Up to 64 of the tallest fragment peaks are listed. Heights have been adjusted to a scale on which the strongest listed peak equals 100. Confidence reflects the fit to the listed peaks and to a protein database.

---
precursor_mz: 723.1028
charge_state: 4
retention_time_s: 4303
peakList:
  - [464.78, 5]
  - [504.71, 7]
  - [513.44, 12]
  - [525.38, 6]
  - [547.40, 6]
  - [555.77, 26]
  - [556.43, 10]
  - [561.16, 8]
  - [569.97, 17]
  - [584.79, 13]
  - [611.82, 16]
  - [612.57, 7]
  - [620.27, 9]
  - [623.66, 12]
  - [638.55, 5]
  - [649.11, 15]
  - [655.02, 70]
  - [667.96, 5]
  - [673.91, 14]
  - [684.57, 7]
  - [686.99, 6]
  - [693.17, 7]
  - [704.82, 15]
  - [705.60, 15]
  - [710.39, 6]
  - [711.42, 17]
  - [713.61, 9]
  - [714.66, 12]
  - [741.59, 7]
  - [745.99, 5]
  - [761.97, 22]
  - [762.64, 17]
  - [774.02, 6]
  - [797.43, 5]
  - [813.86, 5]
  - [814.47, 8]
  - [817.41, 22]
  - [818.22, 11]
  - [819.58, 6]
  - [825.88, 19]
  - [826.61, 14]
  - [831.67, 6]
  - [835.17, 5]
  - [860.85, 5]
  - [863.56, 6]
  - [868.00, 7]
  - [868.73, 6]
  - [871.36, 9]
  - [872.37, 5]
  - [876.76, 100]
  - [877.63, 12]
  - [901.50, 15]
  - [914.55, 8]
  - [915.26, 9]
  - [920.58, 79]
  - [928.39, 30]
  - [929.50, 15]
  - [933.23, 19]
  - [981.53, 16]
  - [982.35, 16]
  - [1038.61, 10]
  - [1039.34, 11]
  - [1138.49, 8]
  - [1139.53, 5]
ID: MGNMHGWGGPITQNWIDDQLILQHK
Assignment confidence: confident, 99%
Calculated monoisotopic mass: 2888.3850 Da
Precursor mass error: -1.0 ppm
Explained intensity: 55%
Bond coverage: 11 of 24
Order taken from the database: G2-W7, T12-Q13, W15-L20, L22-H24
Peaks accounted for:
- y14++, 876.76
- y24+++, 920.58
- y16+++, 655.02
- b9, 928.39
- y12++, 761.97
- y15++, 933.23
- b11++, 569.97
- y16++, 981.53
- b9 isotope, 929.50
- y17+++, 673.91
- y14+++, 584.79
- b10++, 513.44
- y18++, 1038.61
- b24+++, 915.26
- b12++ or y5-H2O, 620.27
- b8, 871.36
- b11, 1138.49
- b7, 814.47
- b13++, 684.57
- b14++, 741.59
- y4, 525.38
- b9++, 464.78
- b11 isotope, 1139.53
- b8 isotope, 872.37
- y5, 638.55

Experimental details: The sample comes from Magallana gigas. Recorded for this sample: material: gill mitochondria. The protease here was trypsin. Method used for fragmentation: CID. Fragment tolerance: 0.5 m/z.